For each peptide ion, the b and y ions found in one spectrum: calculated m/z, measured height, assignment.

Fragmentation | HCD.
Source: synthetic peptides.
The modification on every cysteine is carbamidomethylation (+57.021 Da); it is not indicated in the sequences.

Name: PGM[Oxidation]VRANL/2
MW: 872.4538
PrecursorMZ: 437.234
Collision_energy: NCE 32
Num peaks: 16
132.102 9 y1
155.081 29 b2
246.145 2 y2
279.147 4 b5^2+
302.117 14 b3
314.665 4 b6^2+
317.182 2 y3
360.197 2 y6^2+
371.687 11 b7^2+
401.185 2 b4
473.283 16 y4
557.286 4 b5
572.352 30 y5
719.387 23 y6
742.366 7 b7
776.408 100 y7

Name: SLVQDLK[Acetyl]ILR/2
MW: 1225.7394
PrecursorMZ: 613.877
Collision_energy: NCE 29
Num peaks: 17
175.119 14 y1
201.123 79 b2
288.203 14 y2
300.192 17 b3
401.287 16 y3
428.250 3 b4
464.285 12 y7^2+
513.819 24 y8^2+
543.277 3 b5
571.393 21 y4
656.361 1 b6
684.477 23 y5
799.504 75 y6
826.467 2 b7
927.562 100 y7
939.551 2 b8
1026.631 45 y8

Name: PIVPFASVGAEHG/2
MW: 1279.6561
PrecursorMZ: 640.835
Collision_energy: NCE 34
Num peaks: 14
211.144 100 b2
213.098 14 y2
310.213 17 b3
342.141 4 y3
413.178 3 y4
470.199 16 y5
486.233 11 y10^2+
535.767 3 y11^2+
569.268 6 y6
656.300 10 y7
727.337 10 y8
874.405 7 y9
971.458 42 y10
1070.526 6 y11

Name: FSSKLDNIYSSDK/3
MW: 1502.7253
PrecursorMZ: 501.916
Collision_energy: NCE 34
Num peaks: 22
147.113 24 y1
235.108 13 b2
262.140 24 y2
339.676 2 b6^2+
349.172 33 y3
356.679 1 y6^2+
396.698 3 b7^2+
436.204 82 y4
450.235 4 b4
563.319 5 b5
591.804 14 y10^2+
599.267 100 y5
635.320 12 y11^2+
678.346 10 b6
678.836 21 y12^2+
712.351 10 y6
792.389 34 b7
826.394 7 y7
905.473 6 b8
941.421 15 y8
1054.505 19 y9
1182.600 1 y10

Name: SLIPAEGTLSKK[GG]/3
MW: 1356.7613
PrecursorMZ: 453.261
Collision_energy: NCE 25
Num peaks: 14
201.123 32 b2
295.187 2 y4^2+
314.207 9 b3
389.251 3 y2
476.283 14 y3
522.788 100 y9^2+
579.330 28 y10^2+
589.367 9 y4
690.414 2 y5
747.436 8 y6
769.409 2 b8
876.479 11 y7
947.516 7 y8
1044.568 2 y9

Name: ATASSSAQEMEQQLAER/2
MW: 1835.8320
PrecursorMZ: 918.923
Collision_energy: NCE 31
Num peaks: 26
173.092 22 b2
175.119 30 y1
244.129 8 b3
304.162 21 y2
331.161 14 b4
375.199 60 y3
418.193 4 b5
488.283 35 y4
505.225 3 b6
576.262 5 b7
616.341 32 y5
704.321 3 b8
744.400 44 y6
797.362 3 y14^2+
833.364 6 b9
873.442 62 y7
964.404 2 b10
1004.483 92 y8
1093.447 3 b11
1133.526 100 y9
1261.584 83 y10
1332.621 67 y11
1419.653 59 y12
1506.685 38 y13
1593.717 19 y14
1664.754 8 y15

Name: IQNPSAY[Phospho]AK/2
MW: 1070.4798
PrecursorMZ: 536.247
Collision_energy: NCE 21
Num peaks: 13
147.113 2 y1
218.150 2 y2
242.150 71 b2
356.193 33 b3
358.654 2 y6^2+
415.676 8 y7^2+
461.180 3 y3
479.705 21 y8^2+
532.217 2 y4
619.249 8 y5
716.302 70 y6
830.344 100 y7
854.344 1 b7

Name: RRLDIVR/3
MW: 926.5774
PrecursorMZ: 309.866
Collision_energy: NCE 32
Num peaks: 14
157.108 20 b2^2+
175.119 55 y1
213.650 2 b3^2+
271.164 100 b4^2+
274.187 53 y2
313.210 3 b2
327.706 6 b5^2+
377.240 3 b6^2+
386.245 11 y6^2+
387.271 41 y3
426.294 1 b3
502.298 19 y4
541.320 1 b4
615.382 8 y5